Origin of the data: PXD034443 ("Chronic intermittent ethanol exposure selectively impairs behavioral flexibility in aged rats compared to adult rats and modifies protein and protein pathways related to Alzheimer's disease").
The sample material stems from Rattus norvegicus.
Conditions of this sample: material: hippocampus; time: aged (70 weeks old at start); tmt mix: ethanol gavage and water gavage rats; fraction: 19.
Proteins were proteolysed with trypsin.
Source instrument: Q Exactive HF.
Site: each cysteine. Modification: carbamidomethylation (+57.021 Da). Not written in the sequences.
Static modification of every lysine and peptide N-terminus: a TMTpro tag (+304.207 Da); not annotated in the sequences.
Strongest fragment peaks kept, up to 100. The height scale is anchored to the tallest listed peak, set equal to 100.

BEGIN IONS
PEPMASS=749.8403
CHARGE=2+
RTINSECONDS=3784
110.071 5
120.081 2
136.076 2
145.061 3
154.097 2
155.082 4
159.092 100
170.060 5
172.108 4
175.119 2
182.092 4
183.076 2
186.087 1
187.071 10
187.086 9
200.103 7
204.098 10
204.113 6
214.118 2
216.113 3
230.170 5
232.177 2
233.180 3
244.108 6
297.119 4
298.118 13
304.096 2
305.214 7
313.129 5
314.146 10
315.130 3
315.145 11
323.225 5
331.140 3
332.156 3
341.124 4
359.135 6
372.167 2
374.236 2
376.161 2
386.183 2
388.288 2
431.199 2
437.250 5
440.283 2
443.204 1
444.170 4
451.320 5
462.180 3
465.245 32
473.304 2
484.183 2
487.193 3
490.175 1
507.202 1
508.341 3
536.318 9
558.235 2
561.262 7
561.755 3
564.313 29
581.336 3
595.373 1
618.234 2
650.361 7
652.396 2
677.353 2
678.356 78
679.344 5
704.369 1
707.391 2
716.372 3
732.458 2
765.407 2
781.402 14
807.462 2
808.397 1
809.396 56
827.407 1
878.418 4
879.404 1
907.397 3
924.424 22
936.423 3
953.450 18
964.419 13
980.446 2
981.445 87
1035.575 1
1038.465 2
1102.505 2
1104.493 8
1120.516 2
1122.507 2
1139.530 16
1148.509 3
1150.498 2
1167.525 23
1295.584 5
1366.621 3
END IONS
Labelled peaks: 204.098: y2, 332.156: y3, 465.245: b1, 564.313: b2, 678.356: b3, 809.396: b4, 924.424: b5, 981.445: b6, 1167.525: b7, 1295.584: b8, 1366.621: b9, 186.087: y2-H2O, 187.071: y2-NH3, 314.146: y3-H2O, 315.130: y3-NH3, 558.235: y5-NH3, 907.397: b5-NH3, 964.419: b6-NH3, 1150.498: b7-NH3, 437.250: a1, 536.318: a2, 650.361: a3, 781.402: a4, 953.450: a6, 1139.530: a7, 172.108: int QA-CO, 200.103: int QA, 214.118: int VN, 216.113: int GW-CO, 244.108: int GW, 304.096: int MDG, 315.145: int WQ, 359.135: int DGW, 372.167: int GWQ, 386.183: int WQA, 443.204: int GWQA, 487.193: int DGWQ, 490.175: int MDGW, 159.092: Imm-W, 305.214: whole tag
Leading candidate: CVNMDGWQAN [confident, 99%]
Elemental formula: C56[13C]7H96N16[15N]2O20S2 | Mass error: -0.3 ppm | Protein: S-adenosylhomocysteine hydrolase-like protein 1 (Ahcyl1, B5DFN2) | Protein positions: 168-177 | Taxon: Rattus norvegicus | Measured neutral mass: 1497.666 Da | Termini: one end was not made by the enzyme